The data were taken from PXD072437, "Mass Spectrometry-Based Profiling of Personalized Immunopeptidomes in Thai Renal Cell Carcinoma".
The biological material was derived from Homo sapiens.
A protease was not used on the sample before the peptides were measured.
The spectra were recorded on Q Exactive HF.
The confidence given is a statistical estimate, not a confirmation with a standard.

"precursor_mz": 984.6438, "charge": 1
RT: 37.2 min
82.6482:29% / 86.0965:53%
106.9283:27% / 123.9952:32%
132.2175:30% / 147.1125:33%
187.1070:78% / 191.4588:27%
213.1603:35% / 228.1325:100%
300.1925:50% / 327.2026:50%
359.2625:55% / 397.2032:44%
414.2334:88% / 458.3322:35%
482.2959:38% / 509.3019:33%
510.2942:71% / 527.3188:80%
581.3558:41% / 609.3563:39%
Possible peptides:
1) SVLNLVIVK [high, 99%]
Calculated monoisotopic mass: 983.6379 Da | Intensity explained: 79% | Bond coverage: 6 of 8 | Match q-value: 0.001 | Protein match: Small ribosomal subunit protein eS6 (RPS6, P62753) | Protein's organism: Homo sapiens | Measured neutral mass: 983.637 Da
Matched peaks: y1 = 147.11 | y3 = 359.26 | y4 = 458.33 | b2 = 187.11 | b3 = 300.19 | b4 = 414.23 | b5 = 527.32 | b4-17 = 397.20 | b5-18 = 509.30 | b5-17 = 510.29 | b6-17 = 609.36 | VL internal = 213.16 | LN internal = 228.13 | VLN internal = 327.20 | imm(L/I) = 86.10